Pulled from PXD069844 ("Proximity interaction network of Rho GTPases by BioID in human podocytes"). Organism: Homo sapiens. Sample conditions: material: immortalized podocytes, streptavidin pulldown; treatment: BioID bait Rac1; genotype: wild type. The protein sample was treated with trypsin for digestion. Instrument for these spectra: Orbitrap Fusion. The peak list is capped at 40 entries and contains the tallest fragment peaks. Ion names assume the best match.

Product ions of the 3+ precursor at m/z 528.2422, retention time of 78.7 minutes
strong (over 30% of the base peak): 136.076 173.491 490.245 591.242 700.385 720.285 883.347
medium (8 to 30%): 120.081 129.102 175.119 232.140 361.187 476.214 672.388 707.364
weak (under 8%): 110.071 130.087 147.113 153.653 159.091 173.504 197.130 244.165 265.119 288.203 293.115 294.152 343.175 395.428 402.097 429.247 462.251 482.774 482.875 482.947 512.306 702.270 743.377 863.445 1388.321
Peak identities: 490.245 (b4), 136.076 (imm. Y), 700.385 (b6), 883.347 (y7), 720.285 (y6), 591.242 (y5), 672.388 (a6), 361.187 (y3), 175.119 (y1), 476.214 (y4), 232.140 (y2), 120.081 (imm. F), 702.270 (y6-H2O), 863.445 (b7), 462.251 (a4), 343.175 (b3), 265.119 (internal YE-CO), 293.115 (internal YE), 294.152 (b5++)
Sequence: REGFPLYEDDEGR
Certainty: 99%
Modifications: none; Elemental formula: C68H99N19O25; Calculated monoisotopic mass: 1581.7059 Da; Error: -0.7 ppm; Matched intensity: 66%; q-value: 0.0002; Stretches of unproven order: R1-G3